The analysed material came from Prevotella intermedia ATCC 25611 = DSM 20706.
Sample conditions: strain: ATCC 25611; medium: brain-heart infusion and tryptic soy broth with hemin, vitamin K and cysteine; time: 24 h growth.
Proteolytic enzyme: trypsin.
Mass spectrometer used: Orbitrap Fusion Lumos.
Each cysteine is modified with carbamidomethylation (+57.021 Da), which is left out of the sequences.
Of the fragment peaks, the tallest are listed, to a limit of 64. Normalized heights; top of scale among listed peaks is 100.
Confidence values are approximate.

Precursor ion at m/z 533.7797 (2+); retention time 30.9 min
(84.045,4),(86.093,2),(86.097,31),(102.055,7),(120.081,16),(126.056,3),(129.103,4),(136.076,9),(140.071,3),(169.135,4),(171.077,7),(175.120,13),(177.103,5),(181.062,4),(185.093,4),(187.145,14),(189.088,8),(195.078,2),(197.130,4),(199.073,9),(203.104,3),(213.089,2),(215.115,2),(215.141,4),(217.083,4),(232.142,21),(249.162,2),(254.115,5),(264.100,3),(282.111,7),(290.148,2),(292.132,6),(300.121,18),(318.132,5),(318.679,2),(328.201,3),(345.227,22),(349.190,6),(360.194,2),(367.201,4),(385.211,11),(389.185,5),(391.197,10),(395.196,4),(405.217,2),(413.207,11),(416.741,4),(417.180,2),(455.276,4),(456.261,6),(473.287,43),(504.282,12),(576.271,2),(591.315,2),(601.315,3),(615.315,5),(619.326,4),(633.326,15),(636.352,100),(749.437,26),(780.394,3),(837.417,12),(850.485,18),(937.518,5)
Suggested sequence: ESTLYQIGR
Confidence in the match: very high, 99%
Modifications: none; Monoisotopic mass: 1065.5455 Da; Precursor error: -0.6 ppm; Matched intensity: 71%; Neutral mass: 1065.545 Da
What each peak is: imm E-H2O at 84.045, imm L/I at 86.097, a1+ at 102.055, imm Y at 136.076, y1+ at 175.120, int(TL-CO) at 187.145, a2+ at 189.088, int(TL-H2O) at 197.130, b2-H2O+ at 199.073, y2-NH3+ at 215.115, int(TL) at 215.141, b2+ at 217.083, y2+ at 232.142, int(YQ) at 292.132, b3-H2O+ at 300.121, b3+ at 318.132, y5++ at 318.679, y3-NH3+ at 328.201, y3+ at 345.227, int(LYQ) at 405.217, b4-H2O+ at 413.207, y7-H2O++ at 416.741, y4-H2O+ at 455.276, y4-NH3+ at 456.261, y4+ at 473.287, b5-H2O+ at 576.271, y5-NH3+ at 619.326, y5+ at 636.352, y6+ at 749.437, y7+ at 850.485, y8+ at 937.518
Looks chimeric with: ETGFEITDR, charge 2, m/z 534.25; its peaks: y2+ at 290.148, y3+ at 391.197, y4+ at 504.282, y5+ at 633.326, y6+ at 780.394, y7+ at 837.417